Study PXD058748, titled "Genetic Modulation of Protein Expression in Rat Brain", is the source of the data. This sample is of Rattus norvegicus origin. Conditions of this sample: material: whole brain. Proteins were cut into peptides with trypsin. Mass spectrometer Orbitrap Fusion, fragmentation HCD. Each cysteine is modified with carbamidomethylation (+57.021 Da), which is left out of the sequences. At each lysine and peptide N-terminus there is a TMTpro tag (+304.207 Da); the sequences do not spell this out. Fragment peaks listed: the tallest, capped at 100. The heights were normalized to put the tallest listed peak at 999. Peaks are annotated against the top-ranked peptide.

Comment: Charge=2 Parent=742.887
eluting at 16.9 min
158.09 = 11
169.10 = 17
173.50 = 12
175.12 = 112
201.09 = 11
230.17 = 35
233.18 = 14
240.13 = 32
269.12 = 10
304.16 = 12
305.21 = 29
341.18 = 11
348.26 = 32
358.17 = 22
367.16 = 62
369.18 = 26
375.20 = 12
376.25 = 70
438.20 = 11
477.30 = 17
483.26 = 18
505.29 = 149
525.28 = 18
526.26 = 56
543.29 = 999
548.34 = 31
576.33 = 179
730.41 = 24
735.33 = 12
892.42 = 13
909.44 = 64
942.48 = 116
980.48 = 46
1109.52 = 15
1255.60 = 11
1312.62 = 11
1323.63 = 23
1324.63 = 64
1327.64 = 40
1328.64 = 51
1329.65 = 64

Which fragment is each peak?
[(175.12, "y1"), (304.16, "y2"), (375.20, "y3"), (543.29, "y5"), (909.44, "y9"), (980.48, "y10"), (1109.52, "y11"), (376.25, "b1"), (505.29, "b2"), (576.33, "b3"), (730.41, "b5"), (942.48, "b7"), (158.09, "y1-NH3"), (358.17, "y3-NH3"), (525.28, "y5-H2O"), (526.26, "y5-NH3"), (892.42, "y9-NH3"), (348.26, "a1"), (477.30, "a2"), (548.34, "a3"), (169.10, "internal AP"), (201.09, "internal EA"), (240.13, "internal PAA"), (367.16, "internal PGPD"), (369.18, "internal PAAE"), (305.21, "cleaved tag")]

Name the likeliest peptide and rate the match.
AEAPGPDPAAER (almost certain)

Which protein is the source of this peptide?
Anoctamin (Ano8, A0A8I6GCQ3), residues 968 to 979.

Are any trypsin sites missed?
No missed sites.